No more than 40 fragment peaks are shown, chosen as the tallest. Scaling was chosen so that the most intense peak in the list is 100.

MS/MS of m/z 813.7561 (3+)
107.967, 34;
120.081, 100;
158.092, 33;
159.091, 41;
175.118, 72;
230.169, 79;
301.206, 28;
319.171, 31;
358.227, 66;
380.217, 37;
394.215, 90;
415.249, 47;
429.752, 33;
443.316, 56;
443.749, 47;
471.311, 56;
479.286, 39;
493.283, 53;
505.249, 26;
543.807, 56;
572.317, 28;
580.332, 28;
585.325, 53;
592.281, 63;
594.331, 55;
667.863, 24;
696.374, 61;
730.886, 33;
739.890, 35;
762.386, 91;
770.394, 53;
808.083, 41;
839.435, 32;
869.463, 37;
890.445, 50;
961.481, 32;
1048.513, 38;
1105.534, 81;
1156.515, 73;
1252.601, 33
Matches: {"(+229.16)-TNRGEVVTTFGSAQGLSWSGR": "very strong"}
Mods: a TMT 6/10/11-plex tag on the N-terminus
Elemental formula: C102[13C]4H168N31[15N]O34
Calculated mass: 2438.2505 Da
Matched intensity: 73%
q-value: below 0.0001
Interpreted peaks: {"Imm-F": 120.081, "y1-NH3": 158.092, "Imm-W": 159.091, "y1": 175.118, "tag ion": 230.169, "y3": 319.171, "b5++": 394.215, "b6++": 443.749, "b7++": 493.283, "y4": 505.249, "b8++": 543.807, "b9-H2O++": 585.325, "y5": 592.281, "b9++": 594.331, "b10++": 667.863, "b11++": 696.374, "b12-H2O++": 730.886, "b12++": 739.890, "y7": 762.386, "b5-NH3": 770.394, "precursor-NH3+++": 808.083, "b14++": 839.435, "b6-NH3": 869.463, "y8": 890.445, "y9": 961.481, "y10": 1048.513, "y11": 1105.534, "y12": 1252.601}

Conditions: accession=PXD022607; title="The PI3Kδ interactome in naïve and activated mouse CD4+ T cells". The sample was prepared from Mus musculus. Sample conditions: material: CD4+ T cell blasts; extract: streptavidin affinity purification; mixed: p110δ-AviTag vs control pull-down, unstimulated vs TCR-stimulated. Enzyme used for proteolysis: trypsin. MS/MS on Q Exactive Plus, fragmentation by HCD.